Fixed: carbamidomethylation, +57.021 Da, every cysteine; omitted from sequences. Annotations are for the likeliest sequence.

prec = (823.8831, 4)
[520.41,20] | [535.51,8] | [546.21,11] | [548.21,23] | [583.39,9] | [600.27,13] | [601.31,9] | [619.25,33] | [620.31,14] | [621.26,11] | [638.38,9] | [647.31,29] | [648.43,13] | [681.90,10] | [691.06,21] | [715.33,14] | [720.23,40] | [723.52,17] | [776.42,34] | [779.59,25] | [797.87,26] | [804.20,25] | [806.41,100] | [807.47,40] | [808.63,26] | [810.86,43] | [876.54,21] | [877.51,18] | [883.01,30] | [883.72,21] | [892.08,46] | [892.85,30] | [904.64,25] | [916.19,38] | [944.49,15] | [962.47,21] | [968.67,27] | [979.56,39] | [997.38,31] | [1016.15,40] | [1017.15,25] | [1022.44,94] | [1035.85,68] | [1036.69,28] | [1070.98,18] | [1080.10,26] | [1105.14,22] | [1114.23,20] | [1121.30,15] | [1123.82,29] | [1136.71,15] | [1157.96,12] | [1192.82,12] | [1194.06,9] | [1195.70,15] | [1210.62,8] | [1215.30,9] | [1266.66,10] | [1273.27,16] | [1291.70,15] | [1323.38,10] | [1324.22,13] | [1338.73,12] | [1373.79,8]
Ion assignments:
- y5, 548.21
- y6 +V, 647.31
- y7 +E, 776.42
- y8 +Q, 904.64
- y18++, 979.56
- y27+++, 1022.44
- b5, 600.27
- b9, 1121.30
- b17++, 1035.85
- y9-NH3, 944.49
- y6 M+1, 648.43
Candidate: DIENQYETQITQIEHEVSSSGQEVQS[Formyl]SAK
Assignment confidence: less likely, 15%
Lower-ranked matches: DIENQYETQITQIEHEVSSSGQEVQSS[Formyl]AK (less likely, 15%); something unlisted (more likely than not, 70%)

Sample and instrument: Organism(s): Arabidopsis thaliana. Enzymatic digestion was performed using trypsin. For these measurements the instrument was LTQ Orbitrap Velos. Fragment m/z values are accurate only to about 0.5.